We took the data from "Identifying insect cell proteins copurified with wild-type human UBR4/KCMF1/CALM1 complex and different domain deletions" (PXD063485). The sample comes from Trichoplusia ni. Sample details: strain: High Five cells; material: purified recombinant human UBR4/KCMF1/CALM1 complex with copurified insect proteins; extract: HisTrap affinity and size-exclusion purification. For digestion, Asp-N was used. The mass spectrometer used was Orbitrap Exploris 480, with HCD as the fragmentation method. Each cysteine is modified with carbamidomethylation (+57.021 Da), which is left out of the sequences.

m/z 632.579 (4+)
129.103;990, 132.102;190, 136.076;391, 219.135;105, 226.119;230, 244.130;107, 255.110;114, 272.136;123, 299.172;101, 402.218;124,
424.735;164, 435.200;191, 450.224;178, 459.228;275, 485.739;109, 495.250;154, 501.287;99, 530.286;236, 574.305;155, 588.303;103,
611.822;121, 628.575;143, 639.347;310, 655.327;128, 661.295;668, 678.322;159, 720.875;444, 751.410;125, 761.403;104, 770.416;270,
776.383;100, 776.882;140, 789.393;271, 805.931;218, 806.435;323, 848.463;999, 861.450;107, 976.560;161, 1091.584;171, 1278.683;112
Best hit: DRYPEKQAVYSVDKPFRQTSL
Confidence in the match: firm, 99%
Explained intensity: 70%
Bond coverage: 14 of 20
Precursor neutral mass: 2526.287 Da
Residues whose order the peaks leave open: D1-R2, P4-E5, S11-V12, F16-T19
Peak annotations: 132.102 y1, 136.076 imm. Y, 219.135 y2, 244.130 internal-DK, 255.110 b2-NH3, 272.136 b2, 299.172 internal-QAV, 424.735 y7 2+, 435.200 b3, 450.224 b7-H2O 2+, 459.228 b7 2+, 485.739 b8-H2O 2+, 639.347 y11 2+, 661.295 b5, 720.875 y12 2+, 751.410 y6, 761.403 y13-H2O 2+, 770.416 y13 2+, 776.383 b13 2+, 776.882 b13 2+ M+1, 789.393 b6, 805.931 y14 2+, 806.435 y14 2+ M+1, 848.463 y7, 861.450 y15-NH3 2+, 976.560 y8, 1091.584 y9